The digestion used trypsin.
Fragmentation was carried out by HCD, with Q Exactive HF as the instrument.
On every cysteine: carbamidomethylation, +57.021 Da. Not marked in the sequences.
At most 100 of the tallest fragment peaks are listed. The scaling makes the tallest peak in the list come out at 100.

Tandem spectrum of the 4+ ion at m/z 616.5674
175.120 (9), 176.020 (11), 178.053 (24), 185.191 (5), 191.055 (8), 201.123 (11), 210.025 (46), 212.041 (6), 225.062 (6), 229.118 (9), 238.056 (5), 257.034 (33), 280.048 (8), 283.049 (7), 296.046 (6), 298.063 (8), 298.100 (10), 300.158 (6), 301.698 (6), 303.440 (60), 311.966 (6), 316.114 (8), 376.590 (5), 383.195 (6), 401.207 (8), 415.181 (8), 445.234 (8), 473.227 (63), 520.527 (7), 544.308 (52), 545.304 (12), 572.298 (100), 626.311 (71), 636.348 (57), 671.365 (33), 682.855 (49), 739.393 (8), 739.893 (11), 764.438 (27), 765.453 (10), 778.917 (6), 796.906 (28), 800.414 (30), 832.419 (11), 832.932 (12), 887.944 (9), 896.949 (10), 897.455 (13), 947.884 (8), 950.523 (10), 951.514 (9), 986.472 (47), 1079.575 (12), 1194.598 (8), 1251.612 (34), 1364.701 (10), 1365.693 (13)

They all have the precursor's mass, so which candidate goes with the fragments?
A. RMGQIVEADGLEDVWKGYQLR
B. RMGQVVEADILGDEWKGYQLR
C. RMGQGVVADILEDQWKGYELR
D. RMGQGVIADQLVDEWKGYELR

Answer: B, RMGQVVEADILGDEWKGYQLR.

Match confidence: near certain
Interpreted peaks: 175.120 is y1, 201.123 is internal VE-CO, 229.118 is internal VE, 300.158 is internal VEA, 316.114 is internal EAD, 415.181 is internal VEAD, 445.234 is a4, 473.227 is b4, 544.308 is a5, 572.298 is b5, 626.311 is y10^2, 636.348 is y5, 671.365 is b6, 682.855 is y11^2, 739.393 is y12^2, 739.893 is y12^2+i, 764.438 is y6, 796.906 is y13^2, 800.414 is b7, 832.419 is y14^2, 887.944 is y15-H2O^2, 896.949 is y15^2, 897.455 is y15^2+i, 950.523 is y7, 986.472 is b9, 1079.575 is y8, 1194.598 is y9, 1251.612 is y10, 1364.701 is y11, 1365.693 is y11+i